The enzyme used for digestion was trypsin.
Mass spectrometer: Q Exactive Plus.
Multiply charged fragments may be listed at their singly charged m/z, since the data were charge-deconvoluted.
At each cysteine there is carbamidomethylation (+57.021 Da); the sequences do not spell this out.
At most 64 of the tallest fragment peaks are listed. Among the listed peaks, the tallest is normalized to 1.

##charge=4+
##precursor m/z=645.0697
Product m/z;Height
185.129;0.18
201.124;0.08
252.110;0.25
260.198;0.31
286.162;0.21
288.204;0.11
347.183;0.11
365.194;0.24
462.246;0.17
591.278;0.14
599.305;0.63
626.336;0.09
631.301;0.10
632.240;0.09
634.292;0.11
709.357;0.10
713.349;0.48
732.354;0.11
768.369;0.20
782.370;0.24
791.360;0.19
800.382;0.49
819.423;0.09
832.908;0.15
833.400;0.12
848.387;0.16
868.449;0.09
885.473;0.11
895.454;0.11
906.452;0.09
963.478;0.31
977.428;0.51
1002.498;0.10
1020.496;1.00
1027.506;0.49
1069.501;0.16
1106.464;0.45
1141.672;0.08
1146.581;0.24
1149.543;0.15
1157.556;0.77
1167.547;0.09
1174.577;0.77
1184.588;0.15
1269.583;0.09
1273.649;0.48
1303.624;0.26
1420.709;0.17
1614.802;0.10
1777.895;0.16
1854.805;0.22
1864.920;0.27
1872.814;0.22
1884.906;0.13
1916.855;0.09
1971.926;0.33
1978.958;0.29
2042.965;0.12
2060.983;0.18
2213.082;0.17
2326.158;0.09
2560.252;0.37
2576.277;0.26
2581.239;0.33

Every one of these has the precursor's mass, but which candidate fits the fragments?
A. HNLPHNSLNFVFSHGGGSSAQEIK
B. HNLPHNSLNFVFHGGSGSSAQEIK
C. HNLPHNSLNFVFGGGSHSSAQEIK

Option B. Ion matches (b and y): 20 for A, 24 for B and 19 for C.

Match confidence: secure
Assigned peaks:
m/z 201.124: internal-SL
m/z 252.110: b2
m/z 260.198: y2
m/z 286.162: y5-NH3++
m/z 347.183: b3-H2O
m/z 365.194: b3
m/z 462.246: b4
m/z 599.305: b5
m/z 713.349: b6
m/z 782.370: b7-H2O
m/z 800.382: b7
m/z 819.423: y8
m/z 832.908: y16++
m/z 895.454: b8-H2O
m/z 906.452: y9
m/z 963.478: y10
m/z 1002.498: y11-H2O
m/z 1020.496: y11
m/z 1027.506: b9
m/z 1146.581: a10
m/z 1157.556: y12
m/z 1174.577: b10
m/z 1273.649: b11
m/z 1420.709: b12
m/z 1614.802: b14
m/z 1777.895: y17
m/z 1864.920: y18
m/z 1884.906: b18-H2O
m/z 1971.926: b19-H2O
m/z 1978.958: y19
m/z 2042.965: b20-H2O
m/z 2060.983: b20
m/z 2213.082: y21
m/z 2326.158: y22